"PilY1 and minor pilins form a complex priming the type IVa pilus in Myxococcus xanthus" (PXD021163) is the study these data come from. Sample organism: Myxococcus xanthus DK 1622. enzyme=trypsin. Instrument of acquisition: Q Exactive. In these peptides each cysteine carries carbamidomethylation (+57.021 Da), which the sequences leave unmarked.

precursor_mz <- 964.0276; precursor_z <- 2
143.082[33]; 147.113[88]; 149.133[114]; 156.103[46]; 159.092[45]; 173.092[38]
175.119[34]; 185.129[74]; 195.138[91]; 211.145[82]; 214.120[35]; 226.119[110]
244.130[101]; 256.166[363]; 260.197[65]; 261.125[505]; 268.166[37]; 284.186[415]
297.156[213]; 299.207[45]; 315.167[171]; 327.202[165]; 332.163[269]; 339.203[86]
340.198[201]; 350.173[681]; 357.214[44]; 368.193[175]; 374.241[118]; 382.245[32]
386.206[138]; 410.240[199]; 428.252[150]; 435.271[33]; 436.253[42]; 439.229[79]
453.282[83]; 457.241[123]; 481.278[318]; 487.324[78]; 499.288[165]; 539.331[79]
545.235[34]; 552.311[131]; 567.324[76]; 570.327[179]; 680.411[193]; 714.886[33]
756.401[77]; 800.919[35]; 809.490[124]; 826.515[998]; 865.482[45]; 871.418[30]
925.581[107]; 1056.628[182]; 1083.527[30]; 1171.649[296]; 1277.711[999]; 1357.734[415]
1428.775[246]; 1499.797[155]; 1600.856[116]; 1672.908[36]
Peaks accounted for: y1 147.113; y2 260.197; y3 374.241; y4 487.324; y7 826.515; y8 925.581; y9 1056.628; y10 1171.649; y11 1357.734; y12 1428.775; y12^2 714.886; y13 1499.797; y14 1600.856; y14^2 800.919; b2 143.082; b3 256.166; b4 327.202; b5 428.252; b6 499.288; b7 570.327; b8 756.401; b9 871.418; y3-NH3 357.214; y7-NH3 809.490; b5-H2O 410.240; b6-H2O 481.278; b7-H2O 552.311; b11-H2O 1083.527; a4 299.207; int(AT) 173.092; int(AI) 185.129; int(ATA-H2O) 226.119; int(ATA) 244.130; int(ATAA) 315.167; int(PNK) 340.198; int(PNKL) 453.282; int(PNKLN) 567.324; int(PNKLNL) 680.411; Imm-W 159.092
Putative peptide: AAIATAAWDMVPNKLNLK - 0.99
PTMs: none
Calculated mass: 1926.0397 Da
Precursor mass error: +0.5 ppm
Intensity explained: 58%
Protein: Alginate export domain-containing protein (MXAN_0219, Q1DFS2)
Protein positions: 513-530
Organism: Myxococcus xanthus
Neutral mass: 1926.041 Da